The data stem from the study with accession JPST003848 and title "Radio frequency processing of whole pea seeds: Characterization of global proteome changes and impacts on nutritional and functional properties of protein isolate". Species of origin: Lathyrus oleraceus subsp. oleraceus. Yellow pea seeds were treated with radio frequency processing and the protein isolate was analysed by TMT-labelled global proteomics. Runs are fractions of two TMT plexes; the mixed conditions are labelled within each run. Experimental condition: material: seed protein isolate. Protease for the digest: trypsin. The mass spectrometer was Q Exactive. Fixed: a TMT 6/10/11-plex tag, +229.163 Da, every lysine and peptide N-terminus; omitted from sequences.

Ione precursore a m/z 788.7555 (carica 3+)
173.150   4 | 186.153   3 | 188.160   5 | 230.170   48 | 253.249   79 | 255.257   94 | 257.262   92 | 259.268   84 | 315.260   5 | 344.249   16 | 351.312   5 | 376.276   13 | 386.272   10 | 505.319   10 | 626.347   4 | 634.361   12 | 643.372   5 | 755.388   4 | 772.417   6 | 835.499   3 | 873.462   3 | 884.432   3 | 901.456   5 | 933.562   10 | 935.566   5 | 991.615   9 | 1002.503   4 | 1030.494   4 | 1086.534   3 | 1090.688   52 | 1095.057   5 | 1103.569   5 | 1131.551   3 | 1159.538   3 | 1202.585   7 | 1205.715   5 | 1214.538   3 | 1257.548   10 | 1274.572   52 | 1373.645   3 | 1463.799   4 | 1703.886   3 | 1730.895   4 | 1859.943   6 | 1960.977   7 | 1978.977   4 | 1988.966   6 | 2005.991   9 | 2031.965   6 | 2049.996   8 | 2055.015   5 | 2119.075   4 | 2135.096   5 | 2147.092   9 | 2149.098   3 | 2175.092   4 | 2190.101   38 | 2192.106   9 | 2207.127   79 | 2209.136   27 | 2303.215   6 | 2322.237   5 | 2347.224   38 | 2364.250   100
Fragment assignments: 230.170 [tag ion], 376.276 [y1], 386.272 [b1], 505.319 [y2], 626.347 [b3-NH3], 634.361 [y3], 643.372 [b3], 755.388 [b4-NH3], 772.417 [b4], 873.462 [a5], 884.432 [b5-NH3], 901.456 [b5], 991.615 [y4], 1002.503 [a6], 1030.494 [b6], 1090.688 [y5], 1131.551 [a7], 1159.538 [b7], 1205.715 [y6], 1257.548 [b8-NH3], 1274.572 [b8], 1373.645 [b9], 1463.799 [y8], 1703.886 [y10-H2O], 1730.895 [b10], 1859.943 [b11], 1960.977 [y12-H2O], 1978.977 [y12], 1988.966 [b12], 2364.250 [precursor]
Ranking: {"RQEEEEEDVKEEK": "confident"}
Molecular formula: C91[13C]12H169N22[15N]3O37 | Theoretical neutral mass: 2363.2425 Da | Precursor mass error: +0.9 ppm | Bonds covered: 11 of 12 | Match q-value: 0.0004 | From protein: Cupin type-1 domain-containing protein (KIW84_032049, A0A9D4XTC5) | Position in protein: 351-363 | Measured neutral mass: 2363.245 Da | Order not fixed by the main ion series: Q2-E3